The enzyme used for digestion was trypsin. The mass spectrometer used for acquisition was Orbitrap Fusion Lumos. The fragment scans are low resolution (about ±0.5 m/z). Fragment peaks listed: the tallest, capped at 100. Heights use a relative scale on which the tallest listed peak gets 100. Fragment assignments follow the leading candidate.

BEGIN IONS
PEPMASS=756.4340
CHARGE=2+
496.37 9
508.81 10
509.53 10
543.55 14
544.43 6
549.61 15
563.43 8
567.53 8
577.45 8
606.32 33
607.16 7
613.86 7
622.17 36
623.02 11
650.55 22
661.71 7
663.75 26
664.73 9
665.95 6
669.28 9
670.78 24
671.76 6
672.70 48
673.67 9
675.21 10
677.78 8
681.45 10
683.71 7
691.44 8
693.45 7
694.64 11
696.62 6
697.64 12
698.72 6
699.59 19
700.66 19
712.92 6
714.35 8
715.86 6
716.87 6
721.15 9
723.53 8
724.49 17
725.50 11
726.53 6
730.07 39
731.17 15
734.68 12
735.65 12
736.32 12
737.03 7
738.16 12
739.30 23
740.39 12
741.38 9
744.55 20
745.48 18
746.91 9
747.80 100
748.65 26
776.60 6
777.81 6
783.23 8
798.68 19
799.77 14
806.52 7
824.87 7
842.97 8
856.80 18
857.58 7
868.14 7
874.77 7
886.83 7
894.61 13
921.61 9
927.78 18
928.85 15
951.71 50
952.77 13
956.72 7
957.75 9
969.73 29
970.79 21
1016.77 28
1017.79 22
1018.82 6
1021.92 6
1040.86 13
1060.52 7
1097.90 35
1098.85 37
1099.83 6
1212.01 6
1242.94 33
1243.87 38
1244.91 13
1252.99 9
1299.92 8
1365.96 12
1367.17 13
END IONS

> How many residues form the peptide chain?
Its length is 13 residues.

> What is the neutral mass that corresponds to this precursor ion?
1510.853 Da, found by subtracting 1.00728 from the m/z and multiplying the difference by 2.

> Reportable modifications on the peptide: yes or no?
None.

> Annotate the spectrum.
543.55,y4
699.59,y5
798.68,y6
927.78,y7
1040.86,y8
1097.90,y9
549.61,y9 2+
606.32,y10 2+
670.78,y11 2+
721.15,y12 2+
969.73,b9
1365.96,b12
567.53,b6-H2O
696.62,b7-H2O
951.71,b9-H2O
747.80,parent-H2O 2+
544.43,y4 isotope
952.77,b9-H2O isotope
970.79,b9 isotope

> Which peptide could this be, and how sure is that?
ATELGLEVRPWIK
Reliability: 0.99
Alternative assignments: none close

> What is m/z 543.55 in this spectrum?
For m/z 543.55, the assignment is y4: the last 4 residues (PWIK), charge 1+.